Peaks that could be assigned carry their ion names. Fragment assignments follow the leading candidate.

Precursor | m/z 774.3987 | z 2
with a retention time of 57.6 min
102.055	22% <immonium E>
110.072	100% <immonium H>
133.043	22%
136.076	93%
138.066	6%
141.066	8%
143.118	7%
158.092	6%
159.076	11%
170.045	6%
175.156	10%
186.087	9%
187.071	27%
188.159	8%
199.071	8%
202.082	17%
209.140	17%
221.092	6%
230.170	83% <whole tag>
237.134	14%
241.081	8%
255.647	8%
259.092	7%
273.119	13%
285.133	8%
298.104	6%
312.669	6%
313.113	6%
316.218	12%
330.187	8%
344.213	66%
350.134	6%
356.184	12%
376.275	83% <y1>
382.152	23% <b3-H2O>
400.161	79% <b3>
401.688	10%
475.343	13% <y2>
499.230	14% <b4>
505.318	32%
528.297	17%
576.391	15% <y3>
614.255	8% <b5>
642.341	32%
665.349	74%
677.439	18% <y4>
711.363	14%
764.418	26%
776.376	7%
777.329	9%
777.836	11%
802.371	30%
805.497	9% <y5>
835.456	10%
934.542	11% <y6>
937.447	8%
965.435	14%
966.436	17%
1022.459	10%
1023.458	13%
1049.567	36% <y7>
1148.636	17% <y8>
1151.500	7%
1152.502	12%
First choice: DFHVDEQTTVK(+229.16)
Match probability: 99%
Could also be: none close
PTMs: a TMT 6/10/11-plex tag on K11
Chemical formula: C65[13C]4H107N16[15N]O23
Monoisotopic mass: 1546.7830 Da
Cleavages seen: 8 of 10
From protein: Alpha-1-antiproteinase (SERPINA1, P34955)
Position in protein: 229-239
Order taken from the database: D1-H3

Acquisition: Sample species: Bos taurus. Sample details: material: serum. Enzyme: trypsin. Instrument of acquisition: Q Exactive.